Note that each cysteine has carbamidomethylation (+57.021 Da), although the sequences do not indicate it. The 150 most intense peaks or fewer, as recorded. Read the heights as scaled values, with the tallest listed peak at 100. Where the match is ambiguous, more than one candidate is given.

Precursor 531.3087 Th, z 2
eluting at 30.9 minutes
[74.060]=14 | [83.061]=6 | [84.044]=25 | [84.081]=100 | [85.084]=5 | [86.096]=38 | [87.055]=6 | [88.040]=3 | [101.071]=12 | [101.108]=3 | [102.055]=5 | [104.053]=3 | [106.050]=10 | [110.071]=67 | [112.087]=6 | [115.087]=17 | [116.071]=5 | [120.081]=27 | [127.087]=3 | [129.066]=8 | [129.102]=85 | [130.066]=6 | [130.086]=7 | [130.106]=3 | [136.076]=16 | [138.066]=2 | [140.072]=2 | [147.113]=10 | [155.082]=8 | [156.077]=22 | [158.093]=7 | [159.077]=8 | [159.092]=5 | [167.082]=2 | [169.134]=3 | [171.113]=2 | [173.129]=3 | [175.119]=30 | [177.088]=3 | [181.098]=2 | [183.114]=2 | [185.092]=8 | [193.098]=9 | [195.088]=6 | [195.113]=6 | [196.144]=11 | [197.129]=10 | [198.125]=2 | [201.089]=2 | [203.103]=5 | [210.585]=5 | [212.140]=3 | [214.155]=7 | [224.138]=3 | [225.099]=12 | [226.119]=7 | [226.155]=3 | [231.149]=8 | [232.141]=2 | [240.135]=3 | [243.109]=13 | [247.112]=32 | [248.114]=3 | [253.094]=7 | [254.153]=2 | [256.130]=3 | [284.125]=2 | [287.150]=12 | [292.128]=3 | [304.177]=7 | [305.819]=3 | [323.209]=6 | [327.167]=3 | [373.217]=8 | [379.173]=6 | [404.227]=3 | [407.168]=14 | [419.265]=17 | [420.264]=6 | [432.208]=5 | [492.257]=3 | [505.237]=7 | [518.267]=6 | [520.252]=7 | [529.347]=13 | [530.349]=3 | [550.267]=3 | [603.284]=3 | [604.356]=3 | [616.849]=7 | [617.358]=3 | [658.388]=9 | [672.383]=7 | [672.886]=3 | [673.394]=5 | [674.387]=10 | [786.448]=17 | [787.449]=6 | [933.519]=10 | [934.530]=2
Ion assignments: y1 +R at 175.119; y5 at 529.347; y6 +E at 658.388; y7 +Q at 786.448; y8 +F at 933.519; b3 +KFQ at 404.227; y1-NH3 at 158.093; a1 at 101.108; E-H2O immonium at 84.044; K-NH3 immonium at 84.081; L/I immonium at 86.096; Q immonium at 101.071; E immonium at 102.055; R-NH3 immonium at 112.087; F immonium at 120.081; K-NH3 immonium 13C at 85.084; y5 13C at 530.349; y7 13C at 787.449; y8 13C at 934.530
Possible sequences:
- KFQEGLIAR (prob. 0.99)
Calculated monoisotopic mass: 1060.6029 Da
Share of listed intensity explained: 33%
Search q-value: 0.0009
Source protein: ribose-phosphate diphosphokinase (BN1205_087410, B9QPX7)
Position in protein: 414-422
Measured neutral mass: 1060.603 Da
Order taken from the database: G5-A8

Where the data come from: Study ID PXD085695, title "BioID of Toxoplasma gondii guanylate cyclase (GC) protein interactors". Sample from Toxoplasma gondii RH. The study looks for proteins that interact with the Toxoplasma gondii guanylate cyclase (GC) complex using BioID proximity labeling. Tachyzoites expressing endogenously tagged GC-BirA-3HA and parental untagged tachyzoites were labeled with biotin, and biotinylated proteins were captured on streptavidin beads and identified by LC-MS/MS, with two biological replicates per line. Experimental condition: strain: RH; material: tachyzoites (purified from human foreskin fibroblasts); treatment: biotin 160 µM; time: 18 h; medium: D10 medium on human foreskin fibroblasts; extract: streptavidin pull-down of biotinylated proteins, on-bead trypsin digest. Protease for the digest: trypsin. Mass spectrometer used: Q Exactive.